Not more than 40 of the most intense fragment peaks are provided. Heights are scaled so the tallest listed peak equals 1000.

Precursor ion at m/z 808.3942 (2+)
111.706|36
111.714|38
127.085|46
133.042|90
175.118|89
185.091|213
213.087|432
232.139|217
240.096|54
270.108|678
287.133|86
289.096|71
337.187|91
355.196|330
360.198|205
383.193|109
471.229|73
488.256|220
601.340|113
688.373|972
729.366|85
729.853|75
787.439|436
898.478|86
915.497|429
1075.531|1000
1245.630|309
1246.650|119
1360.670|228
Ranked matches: {"ASPDGLC(cam)QVSLQQGR": 0.99}
Elemental formula: C65H110N22O24S
Bonds covered: 12 of 14
Protein match: Laminin subunit alpha-5 (LAMA5, O15230)
Position in protein: 3166-3180
Species: Homo sapiens
Residues whose order the peaks leave open: A1-S2, G5-L6
Ions assigned:
175.118 y1
232.139 y2
360.198 y3
488.256 y4
601.340 y5
688.373 y6
787.439 y7
915.497 y8
1075.531 y9
1245.630 y11
1360.670 y12
729.366 y13(2+)
471.229 y4-NH3
898.478 y8-NH3
185.091 internal-SP
213.087 internal-PD
270.108 internal-PDG
289.096 internal-C(cam)Q
383.193 internal-PDGL
133.042 imm(C(cam))

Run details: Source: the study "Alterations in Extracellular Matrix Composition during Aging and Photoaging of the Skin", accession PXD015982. The sample is from Homo sapiens. Sample details: material: skin, hip. Digestion enzyme: trypsin. Acquisition was done on LTQ Orbitrap Velos.